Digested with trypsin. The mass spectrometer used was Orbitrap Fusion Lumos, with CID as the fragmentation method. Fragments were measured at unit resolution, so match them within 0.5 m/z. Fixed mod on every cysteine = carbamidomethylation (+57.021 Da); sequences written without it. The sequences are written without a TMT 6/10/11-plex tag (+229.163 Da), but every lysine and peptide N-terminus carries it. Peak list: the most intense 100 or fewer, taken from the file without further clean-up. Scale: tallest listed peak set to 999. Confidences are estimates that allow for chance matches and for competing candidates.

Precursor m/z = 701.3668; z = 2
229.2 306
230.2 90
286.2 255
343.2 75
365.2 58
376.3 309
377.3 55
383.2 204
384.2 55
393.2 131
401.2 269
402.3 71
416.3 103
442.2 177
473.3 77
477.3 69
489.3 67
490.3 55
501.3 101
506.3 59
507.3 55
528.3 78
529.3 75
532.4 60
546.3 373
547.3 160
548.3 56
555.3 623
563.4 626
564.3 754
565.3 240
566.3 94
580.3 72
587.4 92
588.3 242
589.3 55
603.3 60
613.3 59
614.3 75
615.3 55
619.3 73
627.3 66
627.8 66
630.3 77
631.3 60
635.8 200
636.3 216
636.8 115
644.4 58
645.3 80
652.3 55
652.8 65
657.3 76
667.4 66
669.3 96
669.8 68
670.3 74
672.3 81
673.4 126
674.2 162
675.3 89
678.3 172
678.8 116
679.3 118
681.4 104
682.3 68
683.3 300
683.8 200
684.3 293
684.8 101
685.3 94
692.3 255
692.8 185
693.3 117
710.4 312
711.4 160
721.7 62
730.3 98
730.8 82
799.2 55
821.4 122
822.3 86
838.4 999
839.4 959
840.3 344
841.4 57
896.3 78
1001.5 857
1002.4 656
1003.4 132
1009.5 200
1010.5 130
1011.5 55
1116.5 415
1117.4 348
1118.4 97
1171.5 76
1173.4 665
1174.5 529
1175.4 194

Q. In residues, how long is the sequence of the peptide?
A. It contains 10 residues.

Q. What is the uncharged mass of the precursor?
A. In daltons, 1400.719, from (m/z − 1.00728) × 2.

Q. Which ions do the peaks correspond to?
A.
229.2  y2 +PL
286.2  y3 +G
401.2  y4 +D
564.3  y5 +Y
839.4  y7 +FQ
1009.5  y9 +GI
393.2  b1 +Y
563.4  b3 +GI
710.4  b4 +F
838.4  b5 +Q
1001.5  b6 +Y
1116.5  b7 +D
1173.4  b8 +G
383.2  y4-H2O
674.2  y6-H2O
365.2  a1
821.4  y7-H2O or b5-NH3
402.3  y4 13C
565.3  y5 13C
711.4  b4 13C
840.3  y7 13C
1002.4  b6 13C
1010.5  y9 13C
1117.4  b7 13C
1174.5  b8 13C

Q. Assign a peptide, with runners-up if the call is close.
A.
- YGIFQYDGPL (0.99)

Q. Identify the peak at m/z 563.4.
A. It is b3 at m/z 563.4: the first 3 residues (YGI), charge 1+.

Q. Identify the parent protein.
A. Damage-control phosphatase ARMT1 (ARMT1, Q9H993, Homo sapiens), residues 432 to 441.

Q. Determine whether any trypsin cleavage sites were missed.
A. It has none.

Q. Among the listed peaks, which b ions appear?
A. b1, b3, b4, b5, b6, b7 and b8.